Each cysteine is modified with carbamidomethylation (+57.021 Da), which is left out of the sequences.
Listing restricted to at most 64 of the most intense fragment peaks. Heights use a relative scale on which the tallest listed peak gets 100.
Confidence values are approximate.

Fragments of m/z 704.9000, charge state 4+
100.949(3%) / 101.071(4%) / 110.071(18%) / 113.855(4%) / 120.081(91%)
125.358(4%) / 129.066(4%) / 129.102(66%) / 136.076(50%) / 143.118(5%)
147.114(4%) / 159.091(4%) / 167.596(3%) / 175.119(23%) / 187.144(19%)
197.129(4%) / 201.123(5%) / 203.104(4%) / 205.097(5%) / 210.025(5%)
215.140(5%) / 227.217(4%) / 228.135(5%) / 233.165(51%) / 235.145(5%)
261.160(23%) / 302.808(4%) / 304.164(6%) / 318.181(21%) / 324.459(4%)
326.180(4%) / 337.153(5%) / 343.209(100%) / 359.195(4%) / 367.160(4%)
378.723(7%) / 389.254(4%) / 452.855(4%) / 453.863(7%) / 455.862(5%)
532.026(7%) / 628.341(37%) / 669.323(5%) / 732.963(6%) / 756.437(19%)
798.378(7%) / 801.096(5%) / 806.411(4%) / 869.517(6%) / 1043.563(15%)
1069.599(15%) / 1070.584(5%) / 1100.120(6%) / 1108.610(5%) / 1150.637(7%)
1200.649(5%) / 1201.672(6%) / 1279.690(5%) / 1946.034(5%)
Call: IFGVTTLDIVRANTFVAELKGLDPAR
Estimated probability: 90%
Not ruled out: nothing close
Mods: none; Molecular formula: C128H210N34O37; Calculated mass: 2815.5596 Da; Error: +4.0 ppm; Cleavages seen: 8 of 25; Protein's organism: Homo sapiens; Neutral mass: 2815.571 Da
Annotation:
100.949(3%) ? / 101.071(4%) ? / 110.071(18%) ? / 113.855(4%) ? / 120.081(91%) immonium F
125.358(4%) ? / 129.066(4%) ? / 129.102(66%) ? / 136.076(50%) ? / 143.118(5%) ?
147.114(4%) ? / 159.091(4%) ? / 167.596(3%) ? / 175.119(23%) y1 / 187.144(19%) internal TL-CO
197.129(4%) internal TL-H2O / 201.123(5%) internal VT / 203.104(4%) internal TT / 205.097(5%) internal FG / 210.025(5%) ?
215.140(5%) internal TL / 227.217(4%) ? / 228.135(5%) ? / 233.165(51%) a2 / 235.145(5%) ?
261.160(23%) b2 / 302.808(4%) ? / 304.164(6%) internal FGV / 318.181(21%) b3 / 324.459(4%) ?
326.180(4%) y3-NH3 / 337.153(5%) ? / 343.209(100%) y3 / 359.195(4%) internal GVTT / 367.160(4%) ?
378.723(7%) y7²⁺ / 389.254(4%) ? / 452.855(4%) ? / 453.863(7%) ? / 455.862(5%) ?
532.026(7%) ? / 628.341(37%) y6 / 669.323(5%) ? / 732.963(6%) ? / 756.437(19%) y7
798.378(7%) ? / 801.096(5%) ? / 806.411(4%) ? / 869.517(6%) y8 / 1043.563(15%) ?
1069.599(15%) y10 / 1070.584(5%) ? / 1100.120(6%) ? / 1108.610(5%) ? / 1150.637(7%) ?
1200.649(5%) ? / 1201.672(6%) ? / 1279.690(5%) ? / 1946.034(5%) ?

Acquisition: The sample was obtained from Homo sapiens. Recorded for this sample: material: ejaculated spermatozoa. Proteolysis: trypsin. Method used for fragmentation: HCD.